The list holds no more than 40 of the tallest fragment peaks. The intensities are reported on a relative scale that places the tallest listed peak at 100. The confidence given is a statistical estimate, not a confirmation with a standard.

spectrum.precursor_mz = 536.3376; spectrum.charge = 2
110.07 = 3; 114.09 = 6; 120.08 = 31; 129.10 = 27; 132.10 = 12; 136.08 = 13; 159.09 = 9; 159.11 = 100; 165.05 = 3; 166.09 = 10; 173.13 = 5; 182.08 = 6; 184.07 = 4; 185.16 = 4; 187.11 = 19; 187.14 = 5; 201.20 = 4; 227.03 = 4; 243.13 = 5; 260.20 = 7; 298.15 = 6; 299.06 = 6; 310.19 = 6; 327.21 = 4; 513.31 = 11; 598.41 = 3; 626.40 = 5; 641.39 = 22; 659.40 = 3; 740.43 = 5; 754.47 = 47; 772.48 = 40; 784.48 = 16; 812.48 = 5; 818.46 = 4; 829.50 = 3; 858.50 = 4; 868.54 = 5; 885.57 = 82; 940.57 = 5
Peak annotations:
m/z 114.09: y1-H2O+
m/z 132.10: y1+
m/z 159.09: W immonium
m/z 159.11: a2+
m/z 187.11: b2+
m/z 260.20: y2+
m/z 327.21: int. LGR
m/z 513.31: b5+
m/z 598.41: a6+
m/z 626.40: b6+
m/z 772.48: y6+
m/z 784.48: a7+
m/z 812.48: b7+
m/z 868.54: y7-NH3+
m/z 885.57: y7+
m/z 940.57: b8+
Best hit: SVLGRIWKL (prob. 99%)
Elemental formula: C51H86N14O11 | Theoretical neutral mass: 1070.6600 Da | Bond coverage: 6 of 8 | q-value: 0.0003 | Protein match: EH domain-containing protein 2 (EHD2, Q9NZN4) | Residues: 484-492 | Order not fixed by the main ion series: S1-V2, G4-R5

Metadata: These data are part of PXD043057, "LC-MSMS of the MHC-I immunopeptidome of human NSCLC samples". Sample: Homo sapiens. Sample conditions: material: lung tumor tissue; clinical group: non-small cell lung carcinoma; extract: MHC class I immunoprecipitation (W6/32), eluted peptides. Undigested sample; no protease applied. MS instrument: orbitrap.